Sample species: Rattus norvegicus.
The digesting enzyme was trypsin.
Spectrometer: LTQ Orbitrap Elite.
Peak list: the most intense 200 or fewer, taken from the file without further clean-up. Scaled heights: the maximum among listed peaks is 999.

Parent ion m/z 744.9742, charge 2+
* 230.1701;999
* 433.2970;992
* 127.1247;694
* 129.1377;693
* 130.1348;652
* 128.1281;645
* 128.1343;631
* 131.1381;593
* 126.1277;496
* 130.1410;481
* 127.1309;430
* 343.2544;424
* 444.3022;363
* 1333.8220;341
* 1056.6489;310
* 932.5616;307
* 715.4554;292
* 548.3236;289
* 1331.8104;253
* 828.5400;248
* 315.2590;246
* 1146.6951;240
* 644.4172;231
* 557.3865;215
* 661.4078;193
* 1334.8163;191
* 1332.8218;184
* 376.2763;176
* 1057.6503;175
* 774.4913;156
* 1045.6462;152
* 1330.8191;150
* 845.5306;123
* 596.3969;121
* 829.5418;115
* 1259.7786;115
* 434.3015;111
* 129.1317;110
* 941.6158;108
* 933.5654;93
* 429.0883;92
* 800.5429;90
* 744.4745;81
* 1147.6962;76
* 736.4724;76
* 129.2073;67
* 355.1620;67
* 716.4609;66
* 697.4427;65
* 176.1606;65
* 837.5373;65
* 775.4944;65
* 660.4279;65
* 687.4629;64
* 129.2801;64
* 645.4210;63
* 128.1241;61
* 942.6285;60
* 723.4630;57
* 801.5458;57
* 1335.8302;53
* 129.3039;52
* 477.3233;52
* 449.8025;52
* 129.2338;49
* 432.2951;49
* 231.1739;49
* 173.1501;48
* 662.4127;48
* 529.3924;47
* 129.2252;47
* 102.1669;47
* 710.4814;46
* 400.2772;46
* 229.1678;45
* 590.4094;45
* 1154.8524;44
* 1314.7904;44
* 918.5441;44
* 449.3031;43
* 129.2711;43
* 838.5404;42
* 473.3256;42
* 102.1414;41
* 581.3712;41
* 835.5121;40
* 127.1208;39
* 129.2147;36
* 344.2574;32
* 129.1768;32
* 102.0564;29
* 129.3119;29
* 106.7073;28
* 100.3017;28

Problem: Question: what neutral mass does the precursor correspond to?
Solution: It is 1487.934 Da, since (m/z − 1.00728) × 2 gives that value.

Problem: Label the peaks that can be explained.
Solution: y1+ +K[TMT6plex] = 376.2763 | y2+ +G = 433.2970 | y3+ +D = 548.3236 | y4+ +L = 661.4078 | y5+ +L = 774.4913 | y6+ +A = 845.5306 | y7+ +S = 932.5616 | y8+ +L = 1045.6462 | y9+ +T = 1146.6951 | b1+ +[TMT6plex]-L = 343.2544 | b2+ +T = 444.3022 | b3+ +L = 557.3865 | b4+ +S = 644.4172 | b5+ +A = 715.4554 | b6+ +L = 828.5400 | b7+ +L = 941.6158 | b8+ +D = 1056.6489 | b5-H2O+ = 697.4427 | a1+ = 315.2590 | a3+ = 529.3924 | a5+ = 687.4629 | a6+ = 800.5429 | tag ion = 230.1701 | reporter = 126.1277 | reporter = 127.1208 | reporter = 127.1247 | reporter = 127.1309 | reporter = 128.1241 | reporter = 128.1281 | reporter = 128.1343 | reporter = 129.1317 | reporter = 129.1377 | reporter = 130.1348 | reporter = 130.1410 | reporter = 131.1381 | tag ion M+1 = 231.1739 | b1+ M+1 = 344.2574 | y2+ M+1 = 434.3015 | b4+ M+1 = 645.4210 | y4+ M+1 = 662.4127 | b5+ M+1 = 716.4609 | y5+ M+1 = 775.4944 | a6+ M+1 = 801.5458 | b6+ M+1 = 829.5418 | y7+ M+1 = 933.5654 | b8+ M+1 = 1057.6503 | y9+ M+1 = 1147.6962

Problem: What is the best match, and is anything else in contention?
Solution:
1. [TMT6plex]-LTLSALLDGK[TMT6plex] - almost certain

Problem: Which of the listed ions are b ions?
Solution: b1, b2, b3, b4, b5, b6, b7 and b8.

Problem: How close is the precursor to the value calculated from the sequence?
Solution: The m/z should be 744.9737 in theory, so the error is +0.7 ppm.

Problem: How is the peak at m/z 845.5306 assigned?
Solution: You are looking at y6+ at m/z 845.5306, which corresponds to the last 6 residues (ALLDGK), charge 1+.